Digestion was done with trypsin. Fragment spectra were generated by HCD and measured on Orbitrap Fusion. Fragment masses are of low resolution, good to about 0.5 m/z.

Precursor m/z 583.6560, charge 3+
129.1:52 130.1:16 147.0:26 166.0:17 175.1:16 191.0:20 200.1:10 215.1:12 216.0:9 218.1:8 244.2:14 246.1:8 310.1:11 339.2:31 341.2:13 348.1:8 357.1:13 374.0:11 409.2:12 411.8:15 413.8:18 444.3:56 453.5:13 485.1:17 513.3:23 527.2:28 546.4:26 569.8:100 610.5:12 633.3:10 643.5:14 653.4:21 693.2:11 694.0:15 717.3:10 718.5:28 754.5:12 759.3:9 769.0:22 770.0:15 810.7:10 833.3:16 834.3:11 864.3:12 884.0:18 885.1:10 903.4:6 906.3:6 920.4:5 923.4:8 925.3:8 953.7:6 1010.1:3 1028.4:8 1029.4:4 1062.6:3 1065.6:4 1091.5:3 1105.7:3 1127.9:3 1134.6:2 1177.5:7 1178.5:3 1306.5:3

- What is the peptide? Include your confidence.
  KLDRPPDTPAVDPTVK
Probability: 0.99

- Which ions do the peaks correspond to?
  444.3 (y4), 129.1 (y1-H2O), 339.2 (b3-H2O), 546.4 (b10²⁺), 147.0 (y1), 513.3 (b4), 653.4 (b12²⁺), 413.8 (y8²⁺), 411.8 (b7²⁺), 341.2 (b9³⁺), 357.1 (b3), 453.5 (b8-H2O²⁺), 754.5 (y14²⁺), 810.7 (y15²⁺), 246.1 (y2), 923.4 (b8), 1091.5 (b10)

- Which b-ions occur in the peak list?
  b3, b4, b7, b8, b9, b10 and b12.

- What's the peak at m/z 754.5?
  It is y14²⁺ at m/z 754.5: the last 14 residues (DRPPDTPAVDPTVK), charge 2+.

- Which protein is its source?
  Chromodomain helicase DNA binding protein 4 L homeolog isoform X1 (chd4.L, A0A8J0T5U5), residues 687 to 702 (shared; other genes: 1).